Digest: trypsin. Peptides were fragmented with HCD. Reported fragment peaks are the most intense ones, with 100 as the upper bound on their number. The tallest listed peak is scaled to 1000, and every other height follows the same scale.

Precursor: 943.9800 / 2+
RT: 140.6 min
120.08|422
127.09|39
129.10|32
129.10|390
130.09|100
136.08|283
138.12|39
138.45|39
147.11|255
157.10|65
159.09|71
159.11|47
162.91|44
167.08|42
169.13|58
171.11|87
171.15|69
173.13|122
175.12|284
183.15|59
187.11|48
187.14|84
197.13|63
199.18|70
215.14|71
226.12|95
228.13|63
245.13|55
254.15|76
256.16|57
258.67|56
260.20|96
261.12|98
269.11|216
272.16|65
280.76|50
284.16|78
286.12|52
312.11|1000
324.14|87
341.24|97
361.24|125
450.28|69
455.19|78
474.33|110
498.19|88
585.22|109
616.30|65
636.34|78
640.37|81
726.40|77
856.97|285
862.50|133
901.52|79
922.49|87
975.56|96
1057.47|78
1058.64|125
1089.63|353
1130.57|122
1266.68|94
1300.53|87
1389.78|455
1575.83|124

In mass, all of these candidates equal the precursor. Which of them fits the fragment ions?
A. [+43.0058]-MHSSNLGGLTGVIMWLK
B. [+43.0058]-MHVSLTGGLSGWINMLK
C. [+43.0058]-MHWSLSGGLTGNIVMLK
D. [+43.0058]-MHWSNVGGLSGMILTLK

Answer: D
Matches (b and y ions) = 5 for A, 6 for B, 8 for C and 12 for D.

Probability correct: 99%
Labelled peaks: [(147.11, "y1 +K"), (260.20, "y2 +L"), (361.24, "y3 +T"), (474.33, "y4 +L"), (862.50, "y8"), (1089.63, "y11 +GGL"), (1389.78, "y14 +SNV"), (1575.83, "y15 +W"), (856.97, "y16^2+ +H"), (312.11, "b2 +[+43.0058]-MH"), (498.19, "b3 +W"), (585.22, "b4 +S"), (129.10, "y1-H2O"), (130.09, "y1-NH3"), (157.10, "int(VG)"), (171.11, "int(GL)"), (187.14, "int(LT-CO)"), (197.13, "int(LT-H2O)"), (215.14, "int(LT)"), (228.13, "int(GGL)"), (324.14, "int(HW)"), (159.09, "imm W")]